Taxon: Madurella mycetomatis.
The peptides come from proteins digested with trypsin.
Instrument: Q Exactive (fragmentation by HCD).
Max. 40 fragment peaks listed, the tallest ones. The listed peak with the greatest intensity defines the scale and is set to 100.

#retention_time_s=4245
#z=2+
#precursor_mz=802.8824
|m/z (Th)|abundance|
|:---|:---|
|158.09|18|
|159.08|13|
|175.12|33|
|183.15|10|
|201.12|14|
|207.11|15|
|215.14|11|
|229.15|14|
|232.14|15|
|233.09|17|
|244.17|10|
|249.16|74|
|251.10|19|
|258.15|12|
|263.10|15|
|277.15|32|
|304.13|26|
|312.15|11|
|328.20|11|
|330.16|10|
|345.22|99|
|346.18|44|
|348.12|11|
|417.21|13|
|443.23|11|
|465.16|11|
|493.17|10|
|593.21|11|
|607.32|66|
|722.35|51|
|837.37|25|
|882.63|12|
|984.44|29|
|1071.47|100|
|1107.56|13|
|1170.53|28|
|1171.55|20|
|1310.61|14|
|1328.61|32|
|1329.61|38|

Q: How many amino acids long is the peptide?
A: Residue count: 14.

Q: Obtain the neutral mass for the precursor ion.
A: Result 1603.750 Da; calc: (m/z − 1.00728) × 2.

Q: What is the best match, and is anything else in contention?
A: LYSAVSFDDFDIGR (firm, 99%)

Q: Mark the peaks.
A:
158.09: y1-NH3
159.08: int SA
175.12: y1
232.14: y2
233.09: int YS-H2O
249.16: a2
251.10: int YS
258.15: int SAV
263.10: int FD
277.15: b2
328.20: y3-NH3
345.22: y3
346.18: b3-H2O
417.21: b4-H2O
443.23: y4-NH3
465.16: int SFDD
607.32: y5
722.35: y6
837.37: y7
984.44: y8
1071.47: y9
1170.53: y10
1310.61: y12-H2O
1328.61: y12
1329.61: y12 13C

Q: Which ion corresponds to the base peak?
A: m/z: 1071.47 | Ion: y9 | Description: the last 9 residues (SFDDFDIGR), charge 1+

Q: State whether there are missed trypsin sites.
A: None were missed.

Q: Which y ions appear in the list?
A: y1, y2, y3, y5, y6, y7, y8, y9, y10 and y12.